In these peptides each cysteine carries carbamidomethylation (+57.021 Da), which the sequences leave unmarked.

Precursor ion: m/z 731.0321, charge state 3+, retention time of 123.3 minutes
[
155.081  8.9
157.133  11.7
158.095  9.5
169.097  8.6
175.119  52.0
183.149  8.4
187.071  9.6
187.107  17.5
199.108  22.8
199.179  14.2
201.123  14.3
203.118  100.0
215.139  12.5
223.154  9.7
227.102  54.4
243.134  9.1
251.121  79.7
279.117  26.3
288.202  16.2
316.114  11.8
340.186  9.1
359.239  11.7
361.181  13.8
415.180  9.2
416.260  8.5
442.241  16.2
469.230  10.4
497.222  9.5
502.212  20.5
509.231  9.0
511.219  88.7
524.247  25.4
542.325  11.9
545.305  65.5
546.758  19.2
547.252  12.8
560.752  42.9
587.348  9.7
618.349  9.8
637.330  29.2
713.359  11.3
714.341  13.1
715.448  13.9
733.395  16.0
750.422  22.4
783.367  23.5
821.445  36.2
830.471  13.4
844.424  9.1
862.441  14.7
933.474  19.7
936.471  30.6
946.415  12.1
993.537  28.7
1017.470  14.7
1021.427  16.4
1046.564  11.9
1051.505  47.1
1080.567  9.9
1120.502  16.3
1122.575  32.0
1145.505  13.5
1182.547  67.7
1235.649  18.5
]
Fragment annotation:
m/z 175.12: y1
m/z 733.40: y6
m/z 862.44: y7
m/z 933.47: y8
m/z 1046.56: y9
m/z 442.24: b4
m/z 783.37: b7
m/z 946.42: b8
m/z 1017.47: b9
m/z 509.23: b9++
m/z 1145.51: b10
m/z 158.10: y1-NH3
m/z 844.42: y7-H2O
Best match: RLGDPDEYAQLAETMIVNR
Conf.: 99%
PTMs: none; Mass error: +0.3 ppm; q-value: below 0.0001; From protein: Short-chain alcohol dehydrogenase/3-hydroxy-2-methylbutyryl-CoA dehydrogenase (Rmet_5433, Q1LC34); Position in protein: 224-242; Organism: Cupriavidus metallidurans; Order not shown by the fragments: R1-D4, P5-E7, T14-N18

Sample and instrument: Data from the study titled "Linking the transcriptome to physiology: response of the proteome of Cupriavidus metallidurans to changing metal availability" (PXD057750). Biological source: Cupriavidus metallidurans CH34. Sample conditions: medium: Tris-buffered mineral salt medium with sodium gluconate. Digestion protease: trypsin. Fragmentation was carried out by HCD, with Orbitrap Exploris 480 as the instrument.